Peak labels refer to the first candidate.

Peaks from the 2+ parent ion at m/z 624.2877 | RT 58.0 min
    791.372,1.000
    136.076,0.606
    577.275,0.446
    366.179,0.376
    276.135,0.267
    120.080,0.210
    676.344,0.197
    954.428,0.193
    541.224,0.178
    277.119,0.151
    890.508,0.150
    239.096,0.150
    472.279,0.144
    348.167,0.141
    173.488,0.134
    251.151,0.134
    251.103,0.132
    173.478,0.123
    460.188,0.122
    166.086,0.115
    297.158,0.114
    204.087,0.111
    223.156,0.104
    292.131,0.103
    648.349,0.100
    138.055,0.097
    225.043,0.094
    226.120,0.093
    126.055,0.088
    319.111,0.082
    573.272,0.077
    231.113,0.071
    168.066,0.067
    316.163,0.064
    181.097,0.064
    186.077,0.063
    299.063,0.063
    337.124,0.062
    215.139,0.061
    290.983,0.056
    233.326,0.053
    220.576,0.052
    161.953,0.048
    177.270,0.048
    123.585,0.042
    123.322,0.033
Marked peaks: 166.086 is y1 | 251.151 is b2 | 366.179 is b3 | 577.275 is b5 | 676.344 is b6 | 791.372 is b7 | 954.428 is b8 | 276.135 is y2-18 | 277.119 is y2-17 | 348.167 is b3-18 | 223.156 is a2 | 648.349 is a6 | 292.131 is int(YQ) | 120.080 is imm F | 136.076 is imm Y
Candidate: HIDPNVDYQF
Probability: 99%
Modified residues: none
Source protein: Cytokine receptor-like factor 3 (CRLF3, Q8IUI8)
Residues: 238-247
Precursor neutral mass: 1246.561 Da
Order not shown by the fragments: H1-I2, P4-N5

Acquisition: The sample derives from Homo sapiens. Sample conditions: run type: fraction series; strain: SK-N-MC expressing HLA-A*02:01; material: cells; health: Ewing sarcoma; treatment: untreated; extract: HLA class I peptides (bb7.2 immunoprecipitation); fraction: 9. Enzyme: none (no digestion step). For these measurements the instrument was Orbitrap Fusion.